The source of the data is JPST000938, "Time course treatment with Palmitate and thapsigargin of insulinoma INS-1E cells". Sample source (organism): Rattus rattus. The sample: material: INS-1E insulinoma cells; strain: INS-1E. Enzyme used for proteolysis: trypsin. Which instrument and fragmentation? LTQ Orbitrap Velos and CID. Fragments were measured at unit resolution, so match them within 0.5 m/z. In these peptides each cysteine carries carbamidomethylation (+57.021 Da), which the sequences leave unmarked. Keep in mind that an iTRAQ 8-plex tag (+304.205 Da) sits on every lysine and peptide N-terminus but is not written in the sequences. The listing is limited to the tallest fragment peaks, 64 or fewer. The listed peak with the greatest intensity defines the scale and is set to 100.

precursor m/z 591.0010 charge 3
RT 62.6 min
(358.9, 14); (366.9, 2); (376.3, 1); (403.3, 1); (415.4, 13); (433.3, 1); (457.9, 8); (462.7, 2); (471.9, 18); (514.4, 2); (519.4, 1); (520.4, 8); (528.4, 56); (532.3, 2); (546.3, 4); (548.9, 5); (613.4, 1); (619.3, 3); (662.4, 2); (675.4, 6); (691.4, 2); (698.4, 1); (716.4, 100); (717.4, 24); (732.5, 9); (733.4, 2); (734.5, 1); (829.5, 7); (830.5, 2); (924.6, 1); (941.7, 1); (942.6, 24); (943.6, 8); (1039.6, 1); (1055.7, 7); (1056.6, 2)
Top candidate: AGIEGPLLPSEVER - secure, 99%
Modifications: only the fixed ones; Formula: C71[13C]7H131N20[15N]O25; Calculated mass: 1769.9830 Da; Explained intensity: 87%; Backbone bonds with an ion: 6 of 13
Identified fragments:
619.3 → y5
716.4 → y6
358.9 → y6++
1039.6 → y9
520.4 → y9++
548.9 → y10++
376.3 → b1
546.3 → b3
675.4 → b4
732.5 → b5
1055.7 → b8
415.4 → y7++ or b2-H2O
471.9 → y8++ or b7++
528.4 → b8++ or b3-H2O
942.6 → y8 or b7
717.4 → y6 M+1
733.4 → b5 M+1
1056.6 → b8 M+1